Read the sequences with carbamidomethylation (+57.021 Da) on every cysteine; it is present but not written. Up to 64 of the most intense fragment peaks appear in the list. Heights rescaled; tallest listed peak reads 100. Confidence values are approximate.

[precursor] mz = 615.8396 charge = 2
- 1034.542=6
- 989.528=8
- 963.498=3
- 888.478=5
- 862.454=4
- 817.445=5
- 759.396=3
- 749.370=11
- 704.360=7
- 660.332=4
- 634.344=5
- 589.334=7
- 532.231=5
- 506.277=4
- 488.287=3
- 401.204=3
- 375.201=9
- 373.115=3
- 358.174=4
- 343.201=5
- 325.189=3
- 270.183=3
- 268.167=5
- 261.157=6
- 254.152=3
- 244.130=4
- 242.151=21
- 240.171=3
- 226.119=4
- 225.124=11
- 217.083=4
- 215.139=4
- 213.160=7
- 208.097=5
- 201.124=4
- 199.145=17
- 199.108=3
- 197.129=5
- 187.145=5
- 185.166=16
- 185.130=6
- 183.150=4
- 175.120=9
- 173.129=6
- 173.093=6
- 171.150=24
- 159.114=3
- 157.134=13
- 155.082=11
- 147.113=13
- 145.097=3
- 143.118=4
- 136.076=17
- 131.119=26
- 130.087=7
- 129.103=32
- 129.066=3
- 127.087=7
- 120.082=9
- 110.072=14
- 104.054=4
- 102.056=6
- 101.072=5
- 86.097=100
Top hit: LQTALDTLNNK
Confidence in the match: 0.99
Modifications: none | Formula: C52H91N15O19 | Cleavages seen: 9 of 10 | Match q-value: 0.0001 | Neutral mass: 1229.665 Da
Labelled peaks: 86.097 = imm(L/I), 101.072 = imm(Q), 129.103 = y1-H2O, 130.087 = y1-NH3, 147.113 = y1, 225.124 = b2-NH3, 242.151 = b2, 244.130 = y2-NH3, 261.157 = y2, 325.189 = b3-H2O, 343.201 = b3, 358.174 = y3-NH3, 375.201 = y3, 401.204 = int(TALD), 488.287 = y4, 589.334 = y5, 704.360 = y6, 817.445 = y7, 888.478 = y8, 989.528 = y9

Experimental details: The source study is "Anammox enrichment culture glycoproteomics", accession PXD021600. Organisms in this study: Candidatus Kuenenia stuttgartensis and Candidatus Brocadia sapporoensis. Experimental condition: material: enrichment culture biomass. Protein digestion was performed with trypsin. Fragmentation: HCD; instrument: Q Exactive.